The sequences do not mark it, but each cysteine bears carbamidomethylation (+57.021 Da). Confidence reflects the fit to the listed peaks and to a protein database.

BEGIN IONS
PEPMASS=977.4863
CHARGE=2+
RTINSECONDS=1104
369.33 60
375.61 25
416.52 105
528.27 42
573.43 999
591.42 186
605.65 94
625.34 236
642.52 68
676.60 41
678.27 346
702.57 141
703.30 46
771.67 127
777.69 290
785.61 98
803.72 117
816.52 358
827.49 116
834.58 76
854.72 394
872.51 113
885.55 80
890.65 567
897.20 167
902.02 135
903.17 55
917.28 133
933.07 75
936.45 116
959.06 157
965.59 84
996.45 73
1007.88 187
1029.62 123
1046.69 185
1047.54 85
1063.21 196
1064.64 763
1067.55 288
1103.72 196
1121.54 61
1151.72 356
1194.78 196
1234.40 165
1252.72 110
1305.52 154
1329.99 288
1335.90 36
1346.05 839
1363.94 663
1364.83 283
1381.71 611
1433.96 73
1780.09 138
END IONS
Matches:
#1 NMYSILENVSTEPTSLR [99%]
PTMs: none | Calculated monoisotopic mass: 1952.9513 Da | Mass error: +3.4 ppm | Share of listed intensity explained: 48% | Bonds covered: 8 of 16 | Observed mass: 1952.958 Da | Order not fixed by the main ion series: N1-I5, L6-E7, P13-L16
Interpreted peaks: y5 at 573.43 | y12 at 1346.05 | b9 at 1064.64 | b12 at 1381.71 | y8 at 890.65 | b10 at 1151.72 | y10 at 1103.72 | b5-H2O at 591.42 | b9-H2O at 1046.69 | y6 at 702.57 | b16 at 1780.09 | y7 at 803.72 | y8-H2O at 872.51 | b11 at 1252.72 | y7-H2O at 785.61 | b9-H2O iso1 at 1047.54 | b8 at 965.59 | b7-NH3 at 834.58

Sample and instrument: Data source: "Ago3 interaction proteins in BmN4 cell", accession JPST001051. organism=Bombyx mori. Recorded for this sample: strain: BmN4; material: cell lysate; extract: anti-Ago3 immunoprecipitate. The protein sample was treated with trypsin for digestion. Instrument: LTQ Orbitrap Velos; fragmentation: CID. Fragment masses are of low resolution, good to about 0.5 m/z.